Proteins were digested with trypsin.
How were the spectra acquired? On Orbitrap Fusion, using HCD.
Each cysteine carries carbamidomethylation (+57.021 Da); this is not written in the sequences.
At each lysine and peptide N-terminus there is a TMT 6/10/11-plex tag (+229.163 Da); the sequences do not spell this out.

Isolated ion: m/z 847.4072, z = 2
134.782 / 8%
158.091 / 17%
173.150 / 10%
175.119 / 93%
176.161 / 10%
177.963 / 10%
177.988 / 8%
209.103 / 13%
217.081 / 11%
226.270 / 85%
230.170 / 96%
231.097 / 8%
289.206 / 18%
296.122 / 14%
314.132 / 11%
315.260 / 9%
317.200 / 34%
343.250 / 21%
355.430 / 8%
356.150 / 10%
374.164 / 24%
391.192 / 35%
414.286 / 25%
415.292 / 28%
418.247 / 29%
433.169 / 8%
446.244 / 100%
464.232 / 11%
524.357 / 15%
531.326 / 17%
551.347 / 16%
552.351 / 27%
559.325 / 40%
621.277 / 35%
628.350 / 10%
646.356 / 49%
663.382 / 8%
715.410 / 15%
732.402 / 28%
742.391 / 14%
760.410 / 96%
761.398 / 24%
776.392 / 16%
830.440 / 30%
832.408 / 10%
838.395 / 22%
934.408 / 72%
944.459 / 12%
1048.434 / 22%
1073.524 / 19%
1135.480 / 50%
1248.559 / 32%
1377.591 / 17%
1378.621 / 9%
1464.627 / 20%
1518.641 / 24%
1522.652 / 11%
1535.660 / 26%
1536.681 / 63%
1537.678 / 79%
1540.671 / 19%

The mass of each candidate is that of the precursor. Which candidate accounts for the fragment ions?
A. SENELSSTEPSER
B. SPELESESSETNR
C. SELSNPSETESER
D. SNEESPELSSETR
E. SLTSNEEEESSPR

Option C, SELSNPSETESER.

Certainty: confident, 99%
Peak identities: [(446.244, "b_2"), (760.410, "b_5"), (230.170, "cleaved tag"), (175.119, "y_1"), (934.408, "y_8"), (1135.480, "y_10"), (646.356, "b_4"), (559.325, "b_3"), (391.192, "y_3"), (621.277, "y_5"), (317.200, "b_1"), (1248.559, "y_11"), (418.247, "a_2"), (732.402, "a_5"), (374.164, "y_3-NH3"), (838.395, "p-H2O²⁺"), (1048.434, "y_9"), (1073.524, "b_8"), (289.206, "a_1"), (1377.591, "y_12"), (531.326, "a_3"), (158.091, "y_1-NH3"), (742.391, "b_5-H2O"), (296.122, "int PSE-H2O"), (314.132, "int PSE"), (217.081, "int SE"), (628.350, "b_4-H2O"), (231.097, "int ET")]